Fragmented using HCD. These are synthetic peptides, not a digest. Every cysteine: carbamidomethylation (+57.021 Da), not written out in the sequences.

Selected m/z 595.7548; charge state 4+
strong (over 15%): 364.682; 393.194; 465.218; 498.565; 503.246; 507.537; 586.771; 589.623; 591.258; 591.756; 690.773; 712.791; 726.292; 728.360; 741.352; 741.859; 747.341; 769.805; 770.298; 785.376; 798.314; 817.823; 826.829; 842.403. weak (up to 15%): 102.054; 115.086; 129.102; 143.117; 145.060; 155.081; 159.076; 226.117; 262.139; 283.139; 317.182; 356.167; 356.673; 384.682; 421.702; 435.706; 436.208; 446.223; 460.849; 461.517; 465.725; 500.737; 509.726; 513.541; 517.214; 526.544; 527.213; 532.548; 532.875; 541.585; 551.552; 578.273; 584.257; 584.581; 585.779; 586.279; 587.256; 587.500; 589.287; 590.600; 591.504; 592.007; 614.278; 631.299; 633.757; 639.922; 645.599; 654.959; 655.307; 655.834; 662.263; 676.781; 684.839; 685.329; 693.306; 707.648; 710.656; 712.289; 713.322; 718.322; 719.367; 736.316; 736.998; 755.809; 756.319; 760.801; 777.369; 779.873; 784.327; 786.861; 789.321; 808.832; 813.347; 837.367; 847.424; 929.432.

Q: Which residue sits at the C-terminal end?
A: Lysine (K).

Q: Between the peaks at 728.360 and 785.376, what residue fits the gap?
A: With a residue mass of 57.021, glycine (G) matches the gap of 57.016.

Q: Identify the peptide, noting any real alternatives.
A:
1. MCGRCMRGEAGGGASGGPQGPSDK (prob. 99%)

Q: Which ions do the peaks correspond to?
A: 262.139 (y(2)), 446.223 (y(4)), 503.246 (y(5)), 631.299 (y(6)), 728.360 (y(7)), 364.682 (y(7)++), 785.376 (y(8)), 393.194 (y(8)++), 842.403 (y(9)), 421.702 (y(9)++), 929.432 (y(10)), 465.218 (y(10)++), 500.737 (y(11)++), 586.279 (y(14)++), 633.757 (b(11)++), 662.263 (b(12)++), 690.773 (b(13)++), 460.849 (b(13)+++), 726.292 (b(14)++), 769.805 (b(15)++), 513.541 (b(15)+++), 798.314 (b(16)++), 532.548 (b(16)+++), 826.829 (b(17)++), 551.552 (b(17)+++), 645.599 (b(20)+++), 129.102 (y(1)-H2O), 614.278 (y(6)-NH3), 356.167 (y(7)-NH3++), 384.682 (y(8)-NH3++), 760.801 (b(15)-H2O++), 789.321 (b(16)-H2O++), 817.823 (b(17)-H2O++), 591.258 (precursor-H2O++++), 591.504 (precursor-NH3++++), 145.060 (int(SG)), 155.081 (int(GP)), 159.076 (int(AS)), 226.117 (int(PQ)), 283.139 (int(GPQ)), 102.054 (Imm-E), 591.756 (precursor-NH3++++ M+1), 592.007 (precursor-NH3++++ M+2)

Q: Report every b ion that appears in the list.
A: b11, b12, b13, b14, b15, b16, b17 and b20.